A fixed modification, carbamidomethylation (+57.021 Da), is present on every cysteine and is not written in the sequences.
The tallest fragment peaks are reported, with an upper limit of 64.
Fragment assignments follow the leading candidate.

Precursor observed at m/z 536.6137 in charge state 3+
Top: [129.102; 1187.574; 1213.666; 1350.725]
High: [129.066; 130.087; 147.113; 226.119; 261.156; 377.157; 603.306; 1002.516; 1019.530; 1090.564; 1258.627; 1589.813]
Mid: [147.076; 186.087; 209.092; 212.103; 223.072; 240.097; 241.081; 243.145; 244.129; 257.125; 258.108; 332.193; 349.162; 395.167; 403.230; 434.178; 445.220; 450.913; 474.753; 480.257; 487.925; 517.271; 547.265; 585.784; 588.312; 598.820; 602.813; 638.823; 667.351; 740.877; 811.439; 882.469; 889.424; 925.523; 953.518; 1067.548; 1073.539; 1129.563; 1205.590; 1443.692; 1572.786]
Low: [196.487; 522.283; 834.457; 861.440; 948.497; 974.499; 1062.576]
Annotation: 147.113 is y1 +K; 261.156 is y2 +N; 332.193 is y3 +A; 403.230 is y4 +A; 517.271 is y5 +N; 588.312 is y6 +A; 522.283 is y10++; 1213.666 is y12 +GI; 1350.725 is y13 +H; 450.913 is y13+++; 258.108 is b2 +EQ; 395.167 is b3 +H; 603.306 is b11++; 638.823 is b12++ +A; 129.102 is y1-H2O; 130.087 is y1-NH3; 243.145 is y2-H2O; 244.129 is y2-NH3; 598.820 is y12-NH3++; 667.351 is y13-NH3++; 240.097 is b2-H2O; 241.081 is b2-NH3; 377.157 is b3-H2O; 434.178 is b4-H2O; 547.265 is b5-H2O; 889.424 is b8-H2O; 445.220 is b8-H2O++; 1002.516 is b9-H2O; 1073.539 is b10-H2O; 1258.627 is b12-H2O; 186.087 is int(AN); 257.125 is int(ANA)
Ranking:
1. EQHGIREGIANAANK, 0.99
Mods: none
Monoisotopic mass: 1606.8176 Da
Matched intensity: 60%
Bonds covered: 9 of 14
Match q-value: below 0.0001
Protein match: Trehalose-6-phosphate synthase (SMACR_06043, A0A8S8ZHB7)
Location: 491-505

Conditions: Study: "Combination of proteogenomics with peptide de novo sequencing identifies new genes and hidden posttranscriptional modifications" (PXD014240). In terms of species, the sample is from Sordaria macrospora. Sample details: strain: R19027 (wild type); genotype: wild type; genome: PRJNA391581; material: mycelium; time: 7 days; medium: BMM liquid medium; method: trypsin digestion, pH 8. Proteolysis: trypsin.